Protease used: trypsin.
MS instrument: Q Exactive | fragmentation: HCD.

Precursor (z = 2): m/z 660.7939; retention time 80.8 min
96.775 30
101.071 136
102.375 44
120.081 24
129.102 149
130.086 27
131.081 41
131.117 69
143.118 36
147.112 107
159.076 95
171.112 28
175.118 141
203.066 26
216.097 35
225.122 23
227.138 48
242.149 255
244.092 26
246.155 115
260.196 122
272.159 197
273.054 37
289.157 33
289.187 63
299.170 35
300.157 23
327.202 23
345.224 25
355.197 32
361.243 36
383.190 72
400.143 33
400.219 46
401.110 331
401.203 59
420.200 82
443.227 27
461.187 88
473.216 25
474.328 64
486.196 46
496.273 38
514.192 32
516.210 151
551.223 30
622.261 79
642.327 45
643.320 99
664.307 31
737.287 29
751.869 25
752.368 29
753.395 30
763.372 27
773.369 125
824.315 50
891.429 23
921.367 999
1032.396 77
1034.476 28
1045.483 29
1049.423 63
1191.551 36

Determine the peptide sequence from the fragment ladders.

Precursor m/z 660.7939, charge 2+, neutral mass 1319.573 Da.

y series, C-terminal residue first, counted from water plus a proton (19.018):
y1 175.118: +156.100 = R
y 289.157: +114.039 = maybe N, or G + G
y 420.200: +131.043 = M
y 622.261: +202.061 = a gap (could be A + M, or D + S, in either order)
y 737.287: +115.026 = D
y 824.315: +87.028 = S
y 921.367: +97.052 = P
y 1049.423: +128.056 = Q
Interval from the last y ion to the full peptide (MH+): 271.16 = unidentified residues

b series | from N-terminus | start H+ (1.007):
b2 159.076: +158.069 = a gap (could be A + S, or G + T, in either order)
b3 272.159: +113.083 = L/I
b4 400.219: +128.060 = Q

Combined: <gap 158.069>LQPSD<gap 202.061>M<gap 114.039>R. These steps give only the mass of each gap. L = Leu or Ile.

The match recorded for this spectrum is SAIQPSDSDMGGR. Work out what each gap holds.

SA accounts for the 158.069 gap (calc. 158.069).
SD accounts for the 202.061 gap (calc. 202.059).
GG accounts for the 114.039 gap (calc. 114.043).
The whole peptide comes to 1319.578 Da, against 1319.573 measured.

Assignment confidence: 99%
Peak labels: 101.071 Q immonium, 131.081 a2, 159.076 b2, 175.118 y1, 203.066 int(SD), 242.149 int(IQ), 272.159 b3, 289.157 y3, 383.190 b4-NH3, 400.219 b4, 420.200 y4, 461.187 y9(2+), 516.210 y10-H2O(2+), 622.261 y6, 737.287 y7, 824.315 y8, 921.367 y9, 1032.396 y10-NH3, 1049.423 y10